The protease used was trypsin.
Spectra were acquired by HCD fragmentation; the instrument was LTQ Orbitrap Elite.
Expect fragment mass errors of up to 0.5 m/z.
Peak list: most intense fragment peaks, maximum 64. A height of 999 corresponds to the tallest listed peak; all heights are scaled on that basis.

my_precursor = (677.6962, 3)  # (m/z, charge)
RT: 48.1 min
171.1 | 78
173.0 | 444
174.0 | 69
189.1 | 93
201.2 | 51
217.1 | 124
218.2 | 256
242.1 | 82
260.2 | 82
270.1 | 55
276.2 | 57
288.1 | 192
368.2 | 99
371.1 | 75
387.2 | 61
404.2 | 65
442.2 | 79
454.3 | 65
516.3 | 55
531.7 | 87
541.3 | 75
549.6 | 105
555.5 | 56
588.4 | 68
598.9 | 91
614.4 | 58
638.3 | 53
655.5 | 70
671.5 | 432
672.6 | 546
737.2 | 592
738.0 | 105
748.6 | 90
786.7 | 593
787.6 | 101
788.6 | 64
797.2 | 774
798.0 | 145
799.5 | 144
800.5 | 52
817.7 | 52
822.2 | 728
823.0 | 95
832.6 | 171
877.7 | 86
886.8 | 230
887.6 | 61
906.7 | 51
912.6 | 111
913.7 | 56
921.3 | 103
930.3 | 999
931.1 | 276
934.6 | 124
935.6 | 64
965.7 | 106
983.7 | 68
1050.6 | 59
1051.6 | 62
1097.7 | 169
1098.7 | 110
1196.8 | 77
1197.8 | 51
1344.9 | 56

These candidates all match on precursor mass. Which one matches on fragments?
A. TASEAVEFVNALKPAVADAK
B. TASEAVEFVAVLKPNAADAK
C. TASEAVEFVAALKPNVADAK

A - TASEAVEFVNALKPAVADAK.

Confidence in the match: confident, 99%
Annotation:
218.2	y2
404.2	y4
671.5	y7
799.5	y8
912.6	y9
983.7	y10
1097.7	y11
549.6	y11++
1196.8	y12
598.9	y12++
672.6	y13++
737.2	y14++
786.7	y15++
822.2	y16++
886.8	y17++
930.3	y18++
173.0	b2
260.2	b3
201.2	y2-NH3
877.7	y17-H2O++
921.3	y18-H2O++
242.1	b3-H2O
442.2	b5-H2O
541.3	b6-H2O
965.7	y19++ or y10-H2O
800.5	y8 iso1
913.7	y9 iso1
1098.7	y11 iso1
1197.8	y12 iso1